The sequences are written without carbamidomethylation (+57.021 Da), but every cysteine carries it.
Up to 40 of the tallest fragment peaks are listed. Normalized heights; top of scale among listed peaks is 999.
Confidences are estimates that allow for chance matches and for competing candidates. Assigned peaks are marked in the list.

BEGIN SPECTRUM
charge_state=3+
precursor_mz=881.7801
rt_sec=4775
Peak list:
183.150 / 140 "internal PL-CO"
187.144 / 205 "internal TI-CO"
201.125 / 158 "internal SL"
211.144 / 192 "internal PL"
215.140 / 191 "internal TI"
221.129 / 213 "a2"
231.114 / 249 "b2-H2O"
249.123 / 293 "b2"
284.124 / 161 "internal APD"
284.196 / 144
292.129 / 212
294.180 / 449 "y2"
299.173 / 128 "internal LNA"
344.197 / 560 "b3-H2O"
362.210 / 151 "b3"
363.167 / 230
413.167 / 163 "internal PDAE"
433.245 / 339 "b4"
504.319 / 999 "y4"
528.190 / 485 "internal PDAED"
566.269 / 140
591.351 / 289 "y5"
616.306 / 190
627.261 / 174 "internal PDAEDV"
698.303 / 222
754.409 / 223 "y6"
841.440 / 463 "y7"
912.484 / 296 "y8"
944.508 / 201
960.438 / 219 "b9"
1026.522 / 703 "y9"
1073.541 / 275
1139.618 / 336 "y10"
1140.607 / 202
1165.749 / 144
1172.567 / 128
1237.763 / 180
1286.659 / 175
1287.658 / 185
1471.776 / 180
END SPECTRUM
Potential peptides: {"FTIAPDAEDVASSSLLNASYSPLFK": 0.99}
Mods: none; Calculated monoisotopic mass: 2642.3116 Da; Precursor error: +2.6 ppm; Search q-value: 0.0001; Residues the ladder does not order: F1-T2, P5-D9, V10-L15, P22-L23, F24-K25

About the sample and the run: The protease here was trypsin. Tandem mass spectra were obtained by HCD.